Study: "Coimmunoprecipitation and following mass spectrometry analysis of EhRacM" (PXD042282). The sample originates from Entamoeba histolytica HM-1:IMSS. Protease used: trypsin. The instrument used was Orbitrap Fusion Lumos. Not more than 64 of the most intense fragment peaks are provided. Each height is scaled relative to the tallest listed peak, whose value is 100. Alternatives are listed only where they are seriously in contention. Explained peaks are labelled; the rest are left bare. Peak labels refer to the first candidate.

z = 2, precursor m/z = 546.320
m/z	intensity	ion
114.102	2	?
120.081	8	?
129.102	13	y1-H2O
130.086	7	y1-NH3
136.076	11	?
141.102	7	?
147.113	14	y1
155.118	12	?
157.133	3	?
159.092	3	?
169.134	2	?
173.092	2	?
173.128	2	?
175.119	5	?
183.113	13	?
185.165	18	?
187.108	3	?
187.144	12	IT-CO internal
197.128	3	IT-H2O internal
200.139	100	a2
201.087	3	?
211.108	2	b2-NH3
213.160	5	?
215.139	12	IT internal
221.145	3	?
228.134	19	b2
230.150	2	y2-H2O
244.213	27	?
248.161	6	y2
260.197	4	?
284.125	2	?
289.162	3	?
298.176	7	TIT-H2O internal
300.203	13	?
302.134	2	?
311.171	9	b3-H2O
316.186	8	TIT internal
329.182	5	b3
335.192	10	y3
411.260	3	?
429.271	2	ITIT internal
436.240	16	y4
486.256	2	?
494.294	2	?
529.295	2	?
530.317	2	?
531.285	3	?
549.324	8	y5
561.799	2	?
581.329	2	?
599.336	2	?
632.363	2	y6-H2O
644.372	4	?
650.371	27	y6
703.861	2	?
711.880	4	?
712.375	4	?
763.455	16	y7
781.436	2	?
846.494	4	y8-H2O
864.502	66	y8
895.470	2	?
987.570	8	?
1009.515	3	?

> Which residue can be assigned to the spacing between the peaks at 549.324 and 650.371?
The interval measures 101.047 and matches threonine (T), residue mass 101.048.

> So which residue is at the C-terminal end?
That is lysine (K).

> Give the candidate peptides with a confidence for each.
  NITITITSTK [very high]
Probably mixed in: IVAETLNNHILENR, 3+, precursor 545.97. Ions: y1 175.119, b2 213.160, y2 289.162, y4 531.285, y5 644.372, y6 781.436, y7 895.470, y8 1009.515